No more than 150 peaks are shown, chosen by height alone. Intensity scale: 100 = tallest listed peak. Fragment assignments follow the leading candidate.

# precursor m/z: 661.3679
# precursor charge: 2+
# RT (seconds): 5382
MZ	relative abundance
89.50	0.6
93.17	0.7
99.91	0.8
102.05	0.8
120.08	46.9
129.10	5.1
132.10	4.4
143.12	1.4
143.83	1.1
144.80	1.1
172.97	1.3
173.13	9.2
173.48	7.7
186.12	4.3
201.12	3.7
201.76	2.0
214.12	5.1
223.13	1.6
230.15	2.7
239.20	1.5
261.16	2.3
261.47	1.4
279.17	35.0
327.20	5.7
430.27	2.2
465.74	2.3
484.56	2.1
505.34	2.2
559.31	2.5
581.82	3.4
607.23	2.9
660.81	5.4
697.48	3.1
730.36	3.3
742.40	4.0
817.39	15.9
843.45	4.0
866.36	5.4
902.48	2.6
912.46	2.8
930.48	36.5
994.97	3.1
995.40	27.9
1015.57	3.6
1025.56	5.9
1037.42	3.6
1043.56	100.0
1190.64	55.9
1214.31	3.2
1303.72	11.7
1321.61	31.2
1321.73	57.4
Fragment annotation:
ion	m/z
y1	132.10
y2	279.17
y4	505.34
b2	201.12
b4	430.27
b5	559.31
b7	817.39
b8	930.48
b8^2+	465.74
b9	1043.56
b10	1190.64
y2-H2O	261.16
b8-H2O	912.46
b9-H2O	1025.56
a2	173.13
a8	902.48
a9	1015.57
prec	1321.73
TK internal	230.15
imm. E	102.05
imm. F	120.08
Best match: SLTKEEELLFL
Confidence in the match: near certain, 99%
Could also be: n/a
Elemental formula: C61H100N12O20 | Theoretical neutral mass: 1320.7177 Da | Explained intensity: 72% | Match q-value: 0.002 | Protein match: DNA-directed RNA polymerase III subunit RPC4 (POLR3D, P05423) | Protein positions: 259-269 | Organism: Homo sapiens | Precursor neutral mass: 1320.721 Da

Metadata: Species sampled: Homo sapiens. Sample conditions: run type: fraction series; strain: SK-N-MC expressing HLA-A*02:01; material: cells; health: Ewing sarcoma; treatment: untreated; extract: HLA class I peptides (bb7.2 immunoprecipitation); fraction: 8. No digest: the peptides were measured without adding a protease. Mass spectrometer used: Orbitrap Fusion.